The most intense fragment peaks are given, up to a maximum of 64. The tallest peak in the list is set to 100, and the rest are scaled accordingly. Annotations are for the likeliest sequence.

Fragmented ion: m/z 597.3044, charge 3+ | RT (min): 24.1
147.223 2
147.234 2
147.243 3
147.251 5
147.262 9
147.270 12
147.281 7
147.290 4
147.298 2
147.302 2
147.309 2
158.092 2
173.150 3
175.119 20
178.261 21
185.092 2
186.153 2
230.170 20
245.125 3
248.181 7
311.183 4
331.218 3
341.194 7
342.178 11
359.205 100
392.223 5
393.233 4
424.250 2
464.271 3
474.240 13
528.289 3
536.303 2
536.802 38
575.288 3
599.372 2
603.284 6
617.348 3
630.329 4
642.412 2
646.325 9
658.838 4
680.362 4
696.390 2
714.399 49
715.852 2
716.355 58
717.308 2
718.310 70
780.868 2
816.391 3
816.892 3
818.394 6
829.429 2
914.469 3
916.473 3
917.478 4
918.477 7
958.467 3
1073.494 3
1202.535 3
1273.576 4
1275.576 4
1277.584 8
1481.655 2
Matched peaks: 175.119 -> y1 +R, 359.205 -> y3 +PS, 536.802 -> y8 2+, 474.240 -> b2 +[TMT6plex]-ED, 603.284 -> b3 +E, 718.310 -> b4 +D, 630.329 -> b7 2+ +PSK[TMT6plex], 658.838 -> b8 2+ +G, 716.355 -> b9 2+ +D, 158.092 -> y1-NH3, 245.125 -> y2-NH3, 341.194 -> y3-H2O, 342.178 -> y3-NH3, 528.289 -> y8-NH3 2+, 331.218 -> a1, 575.288 -> a3, 185.092 -> int. PS, 599.372 -> int. PSK[TMT6plex]G, 617.348 -> int. SK[TMT6plex]GD, 714.399 -> int. PSK[TMT6plex]GD, 230.170 -> whole tag
Best match: [TMT6plex]-EDEDPSK[TMT6plex]GDPSR [almost certain, 99%]
PTMs: a TMT 6/10/11-plex tag on the N-terminus and a TMT 6/10/11-plex tag on K7 | Chemical formula: C68[13C]8H122N18[15N]2O29 | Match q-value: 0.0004 | Neutral mass: 1788.891 Da | Order not shown by the fragments: E1-D2, P5-K7, P10-S11

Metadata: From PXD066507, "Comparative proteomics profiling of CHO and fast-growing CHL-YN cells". Sample origin: Cricetulus griseus. enzyme=trypsin. MS instrument: Orbitrap Fusion Lumos | fragmentation: HCD.